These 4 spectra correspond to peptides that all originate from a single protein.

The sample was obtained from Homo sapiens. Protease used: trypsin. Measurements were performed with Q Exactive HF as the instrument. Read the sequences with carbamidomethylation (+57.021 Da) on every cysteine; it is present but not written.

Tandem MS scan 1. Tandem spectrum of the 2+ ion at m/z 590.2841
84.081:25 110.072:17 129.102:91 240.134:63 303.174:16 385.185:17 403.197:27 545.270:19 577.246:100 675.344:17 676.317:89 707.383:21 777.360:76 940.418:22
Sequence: (-17.03)-QKYTVNQCR, 0.99
Interpreted peaks:
84.081 25 imm K-NH3
110.072 17 unknown
129.102 91 unknown
240.134 63 b2
303.174 16 unknown
385.185 17 b3-H2O
403.197 27 b3
545.270 19 unknown
577.246 100 y4
675.344 17 unknown
676.317 89 y5
707.383 21 unknown
777.360 76 y6
940.418 22 y7

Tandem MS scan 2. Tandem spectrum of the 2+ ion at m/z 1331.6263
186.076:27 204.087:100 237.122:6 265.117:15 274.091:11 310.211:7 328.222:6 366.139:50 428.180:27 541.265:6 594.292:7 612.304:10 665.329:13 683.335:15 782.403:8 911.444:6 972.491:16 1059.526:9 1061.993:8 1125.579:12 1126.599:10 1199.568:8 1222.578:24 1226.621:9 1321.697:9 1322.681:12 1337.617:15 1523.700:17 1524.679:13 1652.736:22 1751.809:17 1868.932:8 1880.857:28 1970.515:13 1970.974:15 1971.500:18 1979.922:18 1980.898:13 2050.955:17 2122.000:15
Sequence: TYYIAAVEVEWDYSPQREWEK, 0.99
Interpreted peaks:
186.076 27 unknown
204.087 100 unknown
237.122 6 a2
265.117 15 b2
274.091 11 unknown
310.211 7 unknown
328.222 6 unknown
366.139 50 unknown
428.180 27 b3
541.265 6 b4
594.292 7 b5-H2O
612.304 10 b5
665.329 13 b6-H2O
683.335 15 b6
782.403 8 b7
911.444 6 b8
972.491 16 y7
1059.526 9 y8
1061.993 8 unknown
1125.579 12 unknown
1126.599 10 unknown
1199.568 8 y19^2
1222.578 24 y9
1226.621 9 unknown
1321.697 9 unknown
1322.681 12 unknown
1337.617 15 y10
1523.700 17 y11
1524.679 13 unknown
1652.736 22 y12
1751.809 17 y13
1868.932 8 unknown
1880.857 28 y14
1970.515 13 unknown
1970.974 15 unknown
1971.500 18 unknown
1979.922 18 y15
1980.898 13 unknown
2050.955 17 y16
2122.000 15 y17

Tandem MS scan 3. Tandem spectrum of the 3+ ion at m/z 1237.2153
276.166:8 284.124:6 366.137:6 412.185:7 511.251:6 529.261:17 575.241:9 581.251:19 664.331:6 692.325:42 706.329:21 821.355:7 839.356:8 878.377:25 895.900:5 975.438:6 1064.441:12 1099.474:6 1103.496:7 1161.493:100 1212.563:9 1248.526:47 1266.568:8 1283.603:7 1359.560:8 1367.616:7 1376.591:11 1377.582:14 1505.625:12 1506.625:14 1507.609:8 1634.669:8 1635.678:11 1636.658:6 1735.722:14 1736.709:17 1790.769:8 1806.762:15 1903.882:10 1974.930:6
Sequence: ADDKVYPGEQYTYM(+15.99)LLATEEQSPGEGDGNCVTR, 0.99
Interpreted peaks:
276.166 8 y2
284.124 6 int PGE
366.137 6 unknown
412.185 7 b4-H2O
511.251 6 b5-H2O
529.261 17 b5
575.241 9 unknown
581.251 19 y11^2
664.331 6 a6
692.325 42 b6
706.329 21 y6
821.355 7 y7
839.356 8 b14^2
878.377 25 y8
895.900 5 b15^2
975.438 6 b9
1064.441 12 y10
1099.474 6 unknown
1103.496 7 b10
1161.493 100 y11
1212.563 9 unknown
1248.526 47 y12
1266.568 8 b11
1283.603 7 unknown
1359.560 8 y13-NH3
1367.616 7 b12
1376.591 11 y13
1377.582 14 unknown
1505.625 12 y14
1506.625 14 y14+i
1507.609 8 unknown
1634.669 8 y15
1635.678 11 y15+i
1636.658 6 unknown
1735.722 14 y16
1736.709 17 unknown
1790.769 8 unknown
1806.762 15 y17
1903.882 10 b16
1974.930 6 b17

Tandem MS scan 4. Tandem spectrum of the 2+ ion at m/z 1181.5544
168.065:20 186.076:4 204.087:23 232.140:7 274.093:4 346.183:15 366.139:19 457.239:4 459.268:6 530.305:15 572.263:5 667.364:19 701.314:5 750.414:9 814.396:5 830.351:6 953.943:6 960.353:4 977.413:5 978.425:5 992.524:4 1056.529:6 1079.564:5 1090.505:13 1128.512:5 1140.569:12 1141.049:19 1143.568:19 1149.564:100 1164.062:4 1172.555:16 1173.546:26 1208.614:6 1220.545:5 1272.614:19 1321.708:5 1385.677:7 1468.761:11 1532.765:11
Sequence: VNKDDEEFIESNKM(+15.99)HAINGR, 0.99
Interpreted peaks:
168.065 20 unknown
186.076 4 unknown
204.087 23 unknown
232.140 7 y2
274.093 4 unknown
346.183 15 y3
366.139 19 unknown
457.239 4 b4
459.268 6 y4
530.305 15 y5
572.263 5 b5
667.364 19 y6
701.314 5 b6
750.414 9 unknown
814.396 5 y7
830.351 6 b7
953.943 6 unknown
960.353 4 unknown
977.413 5 b8
978.425 5 b8+i
992.524 4 unknown
1056.529 6 y9
1079.564 5 y10-CH4SO
1090.505 13 b9
1128.512 5 unknown
1140.569 12 unknown
1141.049 19 unknown
1143.568 19 y10
1149.564 100 precursor-CH4SO^2
1164.062 4 unknown
1172.555 16 precursor-H2O^2
1173.546 26 unknown
1208.614 6 y11-CH4SO
1220.545 5 unknown
1272.614 19 y11
1321.708 5 unknown
1385.677 7 y12
1468.761 11 y13-CH4SO
1532.765 11 y13

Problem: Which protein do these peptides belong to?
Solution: Ceruloplasmin (CP, P00450).

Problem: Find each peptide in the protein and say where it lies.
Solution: ADDKVYPGEQYTYMLLATEEQSPGEGDGNCVTR (145-177), QKYTVNQCR (711-719), TYYIAAVEVEWDYSPQREWEK (733-753), VNKDDEEFIESNKMHAINGR (945-964).

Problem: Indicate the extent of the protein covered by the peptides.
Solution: Coverage 8% (83/1065 residues).